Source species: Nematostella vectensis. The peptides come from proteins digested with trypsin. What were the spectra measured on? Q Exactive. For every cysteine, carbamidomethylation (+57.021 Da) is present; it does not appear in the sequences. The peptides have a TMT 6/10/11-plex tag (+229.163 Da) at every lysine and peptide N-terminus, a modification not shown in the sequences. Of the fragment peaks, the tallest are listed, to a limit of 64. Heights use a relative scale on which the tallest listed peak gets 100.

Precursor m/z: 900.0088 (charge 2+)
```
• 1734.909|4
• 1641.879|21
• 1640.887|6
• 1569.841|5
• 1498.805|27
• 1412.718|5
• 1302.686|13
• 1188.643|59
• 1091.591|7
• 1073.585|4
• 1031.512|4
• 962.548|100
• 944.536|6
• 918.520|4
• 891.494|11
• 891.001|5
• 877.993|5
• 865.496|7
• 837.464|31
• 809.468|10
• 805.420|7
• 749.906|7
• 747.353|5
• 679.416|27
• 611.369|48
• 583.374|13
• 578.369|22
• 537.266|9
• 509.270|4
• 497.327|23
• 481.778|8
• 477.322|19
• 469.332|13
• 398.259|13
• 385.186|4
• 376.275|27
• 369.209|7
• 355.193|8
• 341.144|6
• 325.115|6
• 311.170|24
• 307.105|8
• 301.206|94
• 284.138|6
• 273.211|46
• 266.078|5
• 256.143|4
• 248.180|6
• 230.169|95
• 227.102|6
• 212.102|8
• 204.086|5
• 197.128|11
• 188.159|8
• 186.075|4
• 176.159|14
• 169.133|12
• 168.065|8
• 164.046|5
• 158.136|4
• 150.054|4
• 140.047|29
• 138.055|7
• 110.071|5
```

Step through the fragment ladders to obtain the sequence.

Given a precursor m/z of 900.0088 and a charge of 2+, the neutral mass equals 1798.003 Da.

From a start of water plus a proton (19.018), the y ions read from the C-terminal end:
y1 376.275: +357.257 = K(+229.16)
y2 477.322: +101.047 = T
y3 578.369: +101.047 = T
y4 679.416: +101.047 = T
y5 865.496: +186.080 = W
y6 962.548: +97.052 = P
y7 1091.591: +129.043 = E
y8 1188.643: +97.052 = P
y9 1302.686: +114.043 = N
y11 1498.805: +196.119 = a gap that may be P + V (this step gives no order)
Step from the final y ion to the whole peptide (MH+): 300.21 = A with the terminal +229.16

Starting from a proton (1.007), the b series reads from the N-terminus:
b1 301.206: +300.199 = A with the terminal +229.16
b2 398.259: +97.053 = P
b3 497.327: +99.068 = V
b4 611.369: +114.042 = N
b6 837.464: +226.095 = a gap that may be E + P (this step gives no order)

We match the spectrum to APVNPEPWTTTK, calculated mass 1798.003 Da.

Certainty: high
Fragment matches:
169.133  internal PV-CO
197.128  internal PV
212.102  internal NP
227.102  internal PE
230.169  whole tag
256.143  internal PW-CO
273.211  a1
284.138  internal PW
301.206  b1
311.170  internal PVN
341.144  internal NPE
376.275  y1
385.186  internal PWT
398.259  b2
469.332  a3
477.322  y2
481.778  y6^2
497.327  b3
537.266  internal PVNPE
578.369  y3
583.374  a4
611.369  b4
679.416  y4
749.906  y11^2
809.468  a6
837.464  b6
865.496  y5
891.001  prec-H2O^2
891.494  prec-NH3^2
944.536  y6-H2O
962.548  y6
1073.585  y7-H2O
1091.591  y7
1188.643  y8
1302.686  y9
1498.805  y11